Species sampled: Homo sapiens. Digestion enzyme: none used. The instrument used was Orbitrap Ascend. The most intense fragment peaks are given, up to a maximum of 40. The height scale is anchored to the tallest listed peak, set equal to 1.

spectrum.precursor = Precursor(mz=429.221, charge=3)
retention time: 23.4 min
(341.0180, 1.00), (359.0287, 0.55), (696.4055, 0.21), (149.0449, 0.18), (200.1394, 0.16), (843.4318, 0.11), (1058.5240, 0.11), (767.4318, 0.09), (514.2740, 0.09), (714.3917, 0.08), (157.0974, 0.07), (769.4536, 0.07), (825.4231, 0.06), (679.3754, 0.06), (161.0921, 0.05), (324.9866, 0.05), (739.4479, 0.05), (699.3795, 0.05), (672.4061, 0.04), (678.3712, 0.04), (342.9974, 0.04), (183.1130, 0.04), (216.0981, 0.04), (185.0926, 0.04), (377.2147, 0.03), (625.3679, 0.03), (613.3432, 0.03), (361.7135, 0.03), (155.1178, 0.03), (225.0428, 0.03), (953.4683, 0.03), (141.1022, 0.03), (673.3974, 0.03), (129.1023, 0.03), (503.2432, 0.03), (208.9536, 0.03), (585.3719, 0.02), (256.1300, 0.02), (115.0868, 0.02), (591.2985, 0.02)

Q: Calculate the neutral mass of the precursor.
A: That works out to 1284.641 Da: (m/z − 1.00728) × 3.

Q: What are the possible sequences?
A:
1) NISQETVHTTR (99%)

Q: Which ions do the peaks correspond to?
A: 200.1394 [a2]; 377.2147 [y3]; 514.2740 [y4]; 613.3432 [y5]; 714.3917 [y6]; 825.4231 [y7-H2O]; 843.4318 [y7]; 1058.5240 [y9]

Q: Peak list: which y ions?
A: y3, y4, y5, y6, y7 and y9.